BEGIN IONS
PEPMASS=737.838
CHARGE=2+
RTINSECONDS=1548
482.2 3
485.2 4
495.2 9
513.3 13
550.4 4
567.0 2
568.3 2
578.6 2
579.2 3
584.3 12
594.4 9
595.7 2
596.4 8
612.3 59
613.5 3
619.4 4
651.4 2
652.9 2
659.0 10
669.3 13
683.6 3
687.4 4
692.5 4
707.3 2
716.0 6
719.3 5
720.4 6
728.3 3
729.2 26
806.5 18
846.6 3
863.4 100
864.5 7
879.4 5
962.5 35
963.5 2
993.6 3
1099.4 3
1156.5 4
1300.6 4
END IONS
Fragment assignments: 863.4 y7; 612.3 b6; 962.5 y8; 806.5 y6; 513.3 b5; 669.3 b7; 584.3 a6; 659.0 y11++; 495.2 b5-H2O; 594.4 b6-H2O; 596.4 y4; 864.5 y7 13C; 879.4 b9; 550.4 y9++; 1300.6 b12; 485.2 a5; 687.4 y12++; 1156.5 y10; 482.2 y3; 613.5 b6 13C; 993.6 b10; 963.5 y8 13C
Matches:
- TGC[Carbamidomethyl]GHVGPINC[Carbamidomethyl]FR (high, 99%)
Calculated mass: 1473.6605 Da
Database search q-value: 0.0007
Order taken from the database: P8-I9, C11-F12

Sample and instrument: This one is from Verticillium longisporum. Recorded for this sample: strain: Vl43; material: culture supernatant (exoproteome); medium: simulated xylem medium; time: 4 days in test medium after 4 days pre-culture. The protease here was trypsin. The spectra come from LTQ Orbitrap Velos, and fragmentation was by CID. Fragment m/z values are accurate only to about 0.5.